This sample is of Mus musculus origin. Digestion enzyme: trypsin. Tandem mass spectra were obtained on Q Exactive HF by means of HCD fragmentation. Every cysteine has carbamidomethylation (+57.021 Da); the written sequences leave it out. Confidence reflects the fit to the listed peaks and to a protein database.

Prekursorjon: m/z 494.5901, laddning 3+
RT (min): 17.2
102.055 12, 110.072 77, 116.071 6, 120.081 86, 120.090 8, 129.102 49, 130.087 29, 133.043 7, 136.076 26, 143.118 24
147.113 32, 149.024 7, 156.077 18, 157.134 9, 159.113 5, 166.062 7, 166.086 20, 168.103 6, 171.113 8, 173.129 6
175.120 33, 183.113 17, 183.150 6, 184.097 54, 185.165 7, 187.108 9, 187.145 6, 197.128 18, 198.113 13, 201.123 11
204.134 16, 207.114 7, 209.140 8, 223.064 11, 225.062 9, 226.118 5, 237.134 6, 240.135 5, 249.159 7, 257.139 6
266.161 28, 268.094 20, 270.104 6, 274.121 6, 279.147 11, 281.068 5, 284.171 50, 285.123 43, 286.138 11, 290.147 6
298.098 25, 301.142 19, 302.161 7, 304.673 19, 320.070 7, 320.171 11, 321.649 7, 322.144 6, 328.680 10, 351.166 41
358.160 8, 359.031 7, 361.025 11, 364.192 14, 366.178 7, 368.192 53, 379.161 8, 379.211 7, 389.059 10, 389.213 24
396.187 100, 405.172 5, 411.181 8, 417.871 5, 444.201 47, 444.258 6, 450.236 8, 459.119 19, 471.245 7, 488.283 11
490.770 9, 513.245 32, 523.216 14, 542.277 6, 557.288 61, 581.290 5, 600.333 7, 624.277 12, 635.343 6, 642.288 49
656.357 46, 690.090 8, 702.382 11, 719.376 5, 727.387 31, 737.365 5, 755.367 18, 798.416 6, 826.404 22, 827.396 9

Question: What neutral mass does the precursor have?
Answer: Subtract 1.00728 from the m/z and multiply the result by 3: 1480.748 Da.

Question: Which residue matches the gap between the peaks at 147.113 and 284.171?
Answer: Subtraction gives 137.058, which matches the residue mass of histidine (H) (137.059).

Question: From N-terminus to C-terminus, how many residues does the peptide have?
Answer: 11 residues.

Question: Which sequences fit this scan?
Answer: FHK[+100.0160]EIAVLCHK
Confidence in the match: 99%
Also possible: n/a

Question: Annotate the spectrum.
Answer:
m/z 102.055: imm(E)
m/z 110.072: imm(H)
m/z 120.081: imm(F)
m/z 129.102: y1-H2O
m/z 130.087: y1-NH3
m/z 133.043: imm(C(cam))
m/z 147.113: y1
m/z 257.139: a2
m/z 266.161: y2-H2O
m/z 279.147: y4²⁺
m/z 284.171: y2
m/z 320.171: y5-NH3²⁺
m/z 321.649: b4²⁺
m/z 328.680: y5²⁺
m/z 411.181: int LCH
m/z 444.201: y3
m/z 471.245: int K[+100.0160]EI
m/z 513.245: b3
m/z 557.288: y4
m/z 624.277: b4-H2O
m/z 642.288: b4
m/z 656.357: y5
m/z 727.387: y6
m/z 737.365: b5-H2O
m/z 755.367: b5
m/z 798.416: a6
m/z 826.404: b6

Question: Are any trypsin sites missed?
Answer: It has none.